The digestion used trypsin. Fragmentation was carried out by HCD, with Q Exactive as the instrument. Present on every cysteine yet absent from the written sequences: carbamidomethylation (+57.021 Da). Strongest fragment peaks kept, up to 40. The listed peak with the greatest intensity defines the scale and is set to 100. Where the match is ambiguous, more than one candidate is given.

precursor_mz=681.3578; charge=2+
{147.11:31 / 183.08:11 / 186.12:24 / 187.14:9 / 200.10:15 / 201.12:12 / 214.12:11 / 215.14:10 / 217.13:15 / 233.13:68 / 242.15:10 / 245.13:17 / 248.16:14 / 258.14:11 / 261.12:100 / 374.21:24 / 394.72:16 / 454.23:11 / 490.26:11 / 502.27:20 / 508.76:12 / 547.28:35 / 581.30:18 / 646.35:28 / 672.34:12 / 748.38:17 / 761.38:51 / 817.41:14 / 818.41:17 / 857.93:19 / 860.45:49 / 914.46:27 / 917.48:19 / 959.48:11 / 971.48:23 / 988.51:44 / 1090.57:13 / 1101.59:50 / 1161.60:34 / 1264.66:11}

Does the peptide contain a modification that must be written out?
None to report.

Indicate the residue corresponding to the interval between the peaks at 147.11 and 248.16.
The gap equals 101.05 and corresponds to threonine (T), which has a residue mass of 101.05.

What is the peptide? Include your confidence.
PYIQVDVGGGQTK [highly likely]; else LM[Oxidation]IAREENLEK [less likely]

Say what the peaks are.
147.11 y1 | 214.12 VGG internal | 233.13 a2 | 242.15 IQ internal | 248.16 y2 | 261.12 b2 | 374.21 b3 | 490.26 y5 | 502.27 b4 | 547.28 y6 | 646.35 y7 | 761.38 y8 | 860.45 y9 | 971.48 y10-NH3 | 988.51 y10 | 1101.59 y11 | 1264.66 y12

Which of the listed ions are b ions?
b2, b3 and b4.

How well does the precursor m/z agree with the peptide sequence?
The m/z should be 681.3566 in theory, so the error is +1.7 ppm.

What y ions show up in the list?
y1, y2, y5, y6, y7, y8, y9, y10, y11 and y12.

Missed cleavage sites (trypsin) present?
It has none.